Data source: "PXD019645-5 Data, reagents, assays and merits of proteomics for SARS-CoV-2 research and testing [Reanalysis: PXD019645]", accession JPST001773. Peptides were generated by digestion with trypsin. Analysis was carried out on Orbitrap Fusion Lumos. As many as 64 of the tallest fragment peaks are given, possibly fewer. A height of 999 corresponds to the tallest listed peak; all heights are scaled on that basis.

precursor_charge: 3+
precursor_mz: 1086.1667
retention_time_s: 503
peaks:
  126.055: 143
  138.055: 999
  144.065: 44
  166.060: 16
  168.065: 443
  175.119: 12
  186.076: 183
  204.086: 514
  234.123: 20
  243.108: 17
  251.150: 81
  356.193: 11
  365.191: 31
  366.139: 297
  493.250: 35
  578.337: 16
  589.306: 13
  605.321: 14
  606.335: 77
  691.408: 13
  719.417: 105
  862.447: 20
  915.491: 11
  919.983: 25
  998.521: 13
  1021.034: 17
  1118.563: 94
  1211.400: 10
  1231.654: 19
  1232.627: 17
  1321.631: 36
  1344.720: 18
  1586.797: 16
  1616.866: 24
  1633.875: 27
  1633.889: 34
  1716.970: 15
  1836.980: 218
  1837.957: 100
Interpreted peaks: oxonium HexNAc fragment = 138.055, oxonium HexNAc fragment = 144.065, oxonium HexNAc-2H2O = 168.065, y1 = 175.119, oxonium HexNAc-H2O = 186.076, oxonium HexNAc = 204.086, NQ internal = 243.108, b2 = 251.150, NQL internal = 356.193, b3 = 365.191, oxonium HexHexNAc = 366.139, b4 = 493.250, a5 = 578.337, b5-NH3 = 589.306, y5 = 605.321, b5 = 606.335, b6 = 719.417, y8 = 915.491, Y0 = 1633.889, Y1 = 1836.980
Candidate: LHNQLLPN(HexNAc4Hex5)VTTVER, probability 90%
Formula: C133H222N26O67
Monoisotopic mass: 3255.4764 Da
Error: +0.6 ppm
Observed mass: 3255.478 Da
Order not fixed by the main ion series: L1-H2, P7-V9, T10-E13